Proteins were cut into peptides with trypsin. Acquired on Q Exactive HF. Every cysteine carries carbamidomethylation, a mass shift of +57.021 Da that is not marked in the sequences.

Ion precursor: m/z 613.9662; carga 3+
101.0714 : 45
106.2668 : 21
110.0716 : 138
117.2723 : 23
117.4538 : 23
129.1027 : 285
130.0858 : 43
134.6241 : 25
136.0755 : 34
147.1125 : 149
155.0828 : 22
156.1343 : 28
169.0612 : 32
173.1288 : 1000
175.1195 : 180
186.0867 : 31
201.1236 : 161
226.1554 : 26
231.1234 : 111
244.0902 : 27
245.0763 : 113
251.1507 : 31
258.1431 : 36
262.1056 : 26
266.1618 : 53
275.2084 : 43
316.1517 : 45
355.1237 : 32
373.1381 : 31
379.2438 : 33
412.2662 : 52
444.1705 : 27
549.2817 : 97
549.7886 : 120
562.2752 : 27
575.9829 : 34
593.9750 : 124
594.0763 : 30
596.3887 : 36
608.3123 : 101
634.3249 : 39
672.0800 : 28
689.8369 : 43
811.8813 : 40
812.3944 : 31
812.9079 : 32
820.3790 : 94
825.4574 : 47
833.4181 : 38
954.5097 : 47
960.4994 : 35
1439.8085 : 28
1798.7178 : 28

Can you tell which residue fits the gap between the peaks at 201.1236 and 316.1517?
Measured gap 115.0281 versus residue mass 115.0269: a match to aspartate (D).

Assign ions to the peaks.
147.1125 y(1) +K, 275.2084 y(2) +K, 412.2662 y(3) +H, 596.3887 y(5) +AL, 825.4574 y(7) +ND, 954.5097 y(8) +E, 634.3249 y(11)++ +ANQ, 820.3790 y(14)++ +DEQ, 201.1236 b(2) +SL, 316.1517 b(3) +D, 129.1027 y(1)-H2O, 130.0858 y(1)-NH3, 689.8369 y(12)-NH3++, 811.8813 y(14)-NH3++, 173.1288 a(2), 186.0867 internal-AN, 245.0763 internal-DE, 251.1507 internal-LH, 266.1618 internal-HK, 355.1237 internal-DEQ-H2O, 373.1381 internal-DEQ, 379.2438 internal-LHK, 444.1705 internal-DEQA, 101.0714 Imm-Q, 110.0716 Imm-H

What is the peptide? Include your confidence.
SLDEQANQENDALHKK, 0.99

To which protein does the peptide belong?
GTP-binding protein 10 (GTPBP10, A4D1E9), residues 342 to 357.

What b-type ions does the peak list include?
b2 and b3.

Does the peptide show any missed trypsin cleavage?
The chain stayed uncut after K15, which makes 1.